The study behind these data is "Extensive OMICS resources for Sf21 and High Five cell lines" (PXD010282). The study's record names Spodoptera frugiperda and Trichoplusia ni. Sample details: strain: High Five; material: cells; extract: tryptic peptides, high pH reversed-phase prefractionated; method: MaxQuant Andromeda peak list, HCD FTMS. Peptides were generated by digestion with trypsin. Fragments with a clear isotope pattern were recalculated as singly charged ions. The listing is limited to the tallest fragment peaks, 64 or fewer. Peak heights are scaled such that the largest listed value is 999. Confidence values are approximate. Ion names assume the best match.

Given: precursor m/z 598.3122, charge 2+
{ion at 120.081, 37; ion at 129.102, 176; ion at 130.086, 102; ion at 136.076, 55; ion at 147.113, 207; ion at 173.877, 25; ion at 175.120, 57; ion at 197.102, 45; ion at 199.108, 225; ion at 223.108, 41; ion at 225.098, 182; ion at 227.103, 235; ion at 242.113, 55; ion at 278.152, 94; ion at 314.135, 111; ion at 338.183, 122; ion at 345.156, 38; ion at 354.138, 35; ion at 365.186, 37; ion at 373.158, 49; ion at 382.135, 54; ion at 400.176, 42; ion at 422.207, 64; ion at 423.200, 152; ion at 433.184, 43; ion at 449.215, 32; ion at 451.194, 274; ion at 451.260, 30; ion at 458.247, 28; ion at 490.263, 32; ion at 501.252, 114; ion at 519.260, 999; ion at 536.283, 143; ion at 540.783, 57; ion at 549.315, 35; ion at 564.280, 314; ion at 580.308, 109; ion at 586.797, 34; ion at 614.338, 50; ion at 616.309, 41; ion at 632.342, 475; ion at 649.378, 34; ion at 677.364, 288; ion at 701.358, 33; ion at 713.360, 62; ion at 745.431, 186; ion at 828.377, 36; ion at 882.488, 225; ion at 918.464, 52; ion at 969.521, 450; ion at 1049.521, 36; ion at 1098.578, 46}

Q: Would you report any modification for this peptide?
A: No.

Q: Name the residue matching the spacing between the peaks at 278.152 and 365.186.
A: Delta = 87.034; match: serine (S) (residue mass 87.032).

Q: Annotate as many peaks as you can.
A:
y1-H2O+ 129.102
y1-NH3+ 130.086
y1+ 147.113
int. SH-CO 197.102
a2+ 199.108
int. SH 225.098
b2+ 227.103
int. PGS 242.113
y2+ 278.152
b3+ 314.135
int. SHI 338.183
int. ESH 354.138
y3+ 365.186
y4+ 422.207
a4+ 423.200
b4-H2O+ 433.184
b4+ 451.194
y5-H2O+ 501.252
y5+ 519.260
a5+ 536.283
y10-H2O++ 540.783
b5+ 564.280
y6-H2O+ 614.338
y6+ 632.342
b6+ 677.364
y7+ 745.431
y8+ 882.488
b9+ 918.464
y9+ 969.521

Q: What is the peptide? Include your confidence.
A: PESHILPGSMK
Reliability: high, 99%